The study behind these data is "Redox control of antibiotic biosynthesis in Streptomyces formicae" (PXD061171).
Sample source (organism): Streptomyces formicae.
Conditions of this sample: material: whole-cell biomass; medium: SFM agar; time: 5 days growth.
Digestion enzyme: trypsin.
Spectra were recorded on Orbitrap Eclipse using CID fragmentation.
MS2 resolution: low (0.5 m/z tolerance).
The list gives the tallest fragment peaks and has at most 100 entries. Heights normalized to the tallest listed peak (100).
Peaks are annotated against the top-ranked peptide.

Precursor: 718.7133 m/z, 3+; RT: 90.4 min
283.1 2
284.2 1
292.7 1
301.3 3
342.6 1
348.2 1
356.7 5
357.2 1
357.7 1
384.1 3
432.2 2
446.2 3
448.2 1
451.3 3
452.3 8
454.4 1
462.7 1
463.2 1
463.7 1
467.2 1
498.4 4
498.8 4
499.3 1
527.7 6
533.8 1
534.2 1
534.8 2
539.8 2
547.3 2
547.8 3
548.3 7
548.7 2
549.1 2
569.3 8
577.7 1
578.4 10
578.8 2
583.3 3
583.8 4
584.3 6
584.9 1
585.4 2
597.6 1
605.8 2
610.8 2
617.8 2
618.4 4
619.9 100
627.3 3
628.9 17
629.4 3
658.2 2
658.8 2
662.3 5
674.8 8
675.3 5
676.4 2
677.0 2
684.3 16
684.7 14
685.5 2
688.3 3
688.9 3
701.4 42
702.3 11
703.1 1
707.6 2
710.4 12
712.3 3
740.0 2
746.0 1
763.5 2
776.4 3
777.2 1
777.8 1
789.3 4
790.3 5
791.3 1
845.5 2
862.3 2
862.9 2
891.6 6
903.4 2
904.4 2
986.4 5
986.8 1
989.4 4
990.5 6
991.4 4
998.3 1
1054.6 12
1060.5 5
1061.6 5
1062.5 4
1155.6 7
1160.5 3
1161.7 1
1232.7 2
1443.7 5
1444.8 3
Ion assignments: 547.3 y4 | 789.3 y6 +IE | 989.4 y8 +SI | 1060.5 y9 +A | 584.3 b3 +[TMTpro]-AAH | 712.3 b4 +Q | 356.7 b4^2 | 498.4 b7^2 +PDA | 547.8 b8^2 +V | 583.3 b9^2 +A | 990.5 b16^2 | 658.2 y5-H2O | 684.3 a4 | 674.8 b11-NH3^2 or b11-H2O^2
First choice: [TMTpro]-AAHQPDAVASIIEDWAR, 0.90
Modified residues: a TMTpro tag on the N-terminus | Formula: C89[13C]7H149N25[15N]2O29 | Monoisotopic mass: 2153.1190 Da | Error: -0.4 ppm | Cleavages seen: 8 of 16 | Precursor neutral mass: 2153.118 Da